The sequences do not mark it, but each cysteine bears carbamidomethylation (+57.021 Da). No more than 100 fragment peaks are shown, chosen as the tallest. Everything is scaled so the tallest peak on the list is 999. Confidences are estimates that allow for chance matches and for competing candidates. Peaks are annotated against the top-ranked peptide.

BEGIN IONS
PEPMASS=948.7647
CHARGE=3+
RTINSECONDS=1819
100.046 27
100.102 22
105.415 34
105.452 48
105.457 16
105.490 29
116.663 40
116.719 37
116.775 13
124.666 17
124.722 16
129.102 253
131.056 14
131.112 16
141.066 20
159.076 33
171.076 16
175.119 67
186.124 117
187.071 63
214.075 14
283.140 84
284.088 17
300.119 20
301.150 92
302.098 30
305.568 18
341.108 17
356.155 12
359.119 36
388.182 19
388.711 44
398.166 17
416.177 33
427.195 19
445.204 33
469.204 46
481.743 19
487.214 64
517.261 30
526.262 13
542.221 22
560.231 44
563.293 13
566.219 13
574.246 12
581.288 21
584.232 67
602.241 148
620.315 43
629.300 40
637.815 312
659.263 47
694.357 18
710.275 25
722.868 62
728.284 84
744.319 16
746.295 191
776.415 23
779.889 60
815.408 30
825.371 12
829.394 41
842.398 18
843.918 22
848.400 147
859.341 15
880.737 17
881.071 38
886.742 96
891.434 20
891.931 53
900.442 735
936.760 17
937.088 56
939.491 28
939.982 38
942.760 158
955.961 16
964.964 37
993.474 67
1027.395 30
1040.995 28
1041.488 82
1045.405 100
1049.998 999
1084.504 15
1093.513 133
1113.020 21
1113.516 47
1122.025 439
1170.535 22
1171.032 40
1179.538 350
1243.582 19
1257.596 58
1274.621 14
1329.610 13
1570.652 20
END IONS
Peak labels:
* 175.119 = y1
* 563.293 = y5
* 620.315 = y6
* 776.415 = y7
* 388.711 = y7^2
* 481.743 = y9^2
* 517.261 = y10^2
* 581.288 = y12^2
* 1274.621 = y13
* 637.815 = y13^2
* 694.357 = y14^2
* 722.868 = y15^2
* 779.889 = y16^2
* 815.408 = y17^2
* 843.918 = y18^2
* 900.442 = y19^2
* 964.964 = y20^2
* 993.474 = y21^2
* 1049.998 = y22^2
* 1093.513 = y23^2
* 1122.025 = y24^2
* 1179.538 = y25^2
* 1243.582 = y26^2
* 848.400 = y27^3
* 1329.610 = y28^2
* 886.742 = y28^3
* 187.071 = b2
* 302.098 = b3
* 359.119 = b4
* 487.214 = b5
* 602.241 = b6
* 659.263 = b7
* 746.295 = b8
* 859.341 = b9
* 1045.405 = b11
* 1570.652 = b17
* 1257.596 = y13-NH3
* 629.300 = y13-NH3^2
* 891.434 = y19-H2O^2
* 891.931 = y19-NH3^2
* 955.961 = y20-H2O^2
* 1040.995 = y22-H2O^2
* 1041.488 = y22-NH3^2
* 1084.504 = y23-H2O^2
* 1113.020 = y24-H2O^2
* 1113.516 = y24-NH3^2
* 1170.535 = y25-H2O^2
* 1171.032 = y25-NH3^2
* 284.088 = b3-H2O
* 341.108 = b4-H2O
* 469.204 = b5-H2O
* 584.232 = b6-H2O
* 728.284 = b8-H2O
* 1027.395 = b11-H2O
* 159.076 = a2
* 574.246 = a6
* 942.760 = prec-H2O^3
* 171.076 = internal P(+15.99)G
* 186.124 = internal GK
* 300.119 = internal P(+15.99)GE
* 301.150 = internal DGK
* 356.155 = internal P(+15.99)GAN
* 388.182 = internal KDGS
* 416.177 = internal DGKD
* 526.262 = internal P(+15.99)GANGL
Best match: GEDGKDGSP(+15.99)GEP(+15.99)GANGLP(+15.99)GAAGERGPSGFR
Confidence: 0.90
Other candidates: nothing close
Mods: oxidation on P9, oxidation on P12 and oxidation on P18
Formula: C115H178N38O47
Theoretical neutral mass: 2843.2707 Da
Precursor error: +0.6 ppm
Bond coverage: 23 of 29
Protein: Collagen alpha-1(III) chain (Col3a1, P08121)
Position in protein: 461-490
Precursor neutral mass: 2843.272 Da
Residues whose order the peaks leave open: G1-E2, G19-A20, G22-E23, P26-F29

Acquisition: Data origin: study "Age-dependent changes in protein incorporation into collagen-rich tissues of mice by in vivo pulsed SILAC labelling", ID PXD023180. The sample was obtained from Mus musculus. Recorded for this sample: treatment: pulsed SILAC heavy lysine diet. Cleaved with trypsin. Fragmentation was done with HCD.